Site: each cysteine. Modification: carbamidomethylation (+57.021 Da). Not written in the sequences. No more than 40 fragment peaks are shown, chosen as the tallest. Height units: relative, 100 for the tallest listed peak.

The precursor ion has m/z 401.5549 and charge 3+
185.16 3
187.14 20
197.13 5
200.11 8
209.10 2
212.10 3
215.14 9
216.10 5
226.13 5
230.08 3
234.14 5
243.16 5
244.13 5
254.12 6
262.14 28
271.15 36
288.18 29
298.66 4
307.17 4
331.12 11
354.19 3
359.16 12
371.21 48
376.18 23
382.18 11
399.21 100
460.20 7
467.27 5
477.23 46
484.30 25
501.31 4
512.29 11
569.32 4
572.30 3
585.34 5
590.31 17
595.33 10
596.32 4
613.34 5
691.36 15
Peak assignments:
b3: 399.21
a3: 371.21
y4: 477.23
b2: 271.15
y2: 262.14
a4: 484.30
y3: 376.18
int. IT-CO: 187.14
y5: 590.31
y6: 691.36
y3-NH3: 359.16
b4: 512.29
b3-NH3: 382.18
int. TND: 331.12
b5-H2O: 595.33
int. IT: 215.14
b3++: 200.11
y4-NH3: 460.20
b2-NH3: 254.12
a5: 585.34
a2: 243.16
int. IT-H2O: 197.13
int. TN: 216.10
y2-H2O: 244.13
b5: 613.34
b5-NH3++: 298.66
b5++: 307.17
int. ND: 230.08
y5-H2O: 572.30
Best match: RNQITITNDK 99%
Elemental formula: C49H87N17O18
Theoretical neutral mass: 1201.6415 Da
Precursor error: +1.1 ppm
Order not shown by the fragments: R1-N2, D9-K10

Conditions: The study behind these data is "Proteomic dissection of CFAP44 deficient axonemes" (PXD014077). Source organism: Leishmania mexicana MHOM/GT/2001/U1103. The sample: strain: MHOM/GT/2001/U1103 Cas9 T7; material: flagellar skeletons (axonemes) of promastigotes; genotype: parental (Cas9 T7); extract: detergent- and salt-insoluble flagellar skeleton fraction. Enzymatic digestion was performed using trypsin. Run on Q Exactive, fragmented with HCD.